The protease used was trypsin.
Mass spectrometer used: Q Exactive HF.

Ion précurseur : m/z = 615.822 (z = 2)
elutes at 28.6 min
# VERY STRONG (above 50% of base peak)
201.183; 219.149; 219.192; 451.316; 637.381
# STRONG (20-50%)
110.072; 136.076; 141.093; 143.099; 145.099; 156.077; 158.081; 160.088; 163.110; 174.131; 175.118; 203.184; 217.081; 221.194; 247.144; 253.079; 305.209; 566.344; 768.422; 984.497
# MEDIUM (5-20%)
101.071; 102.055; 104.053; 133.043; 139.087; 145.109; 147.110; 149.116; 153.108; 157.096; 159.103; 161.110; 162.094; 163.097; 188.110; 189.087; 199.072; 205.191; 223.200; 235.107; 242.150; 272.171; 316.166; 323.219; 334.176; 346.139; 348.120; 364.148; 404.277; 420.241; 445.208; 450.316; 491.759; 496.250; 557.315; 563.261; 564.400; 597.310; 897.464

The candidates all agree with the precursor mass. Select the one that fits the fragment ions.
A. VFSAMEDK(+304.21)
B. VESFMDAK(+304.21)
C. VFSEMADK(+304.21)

C: VFSEMADK(+304.21). Matched b and y ion counts: 6 for A, 3 for B and 8 for C.

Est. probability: 99%
Ion assignments:
102.06 → immonium E
104.05 → immonium M
219.15 → a(2)
247.14 → b(2)
316.17 → b(3)-H2O
334.18 → b(3)
346.14 → int. FSE-H2O
348.12 → int. SEM
364.15 → int. FSE
445.21 → b(4)-H2O
451.32 → y(1)
566.34 → y(2)
637.38 → y(3)
768.42 → y(4)
897.46 → y(5)
984.50 → y(6)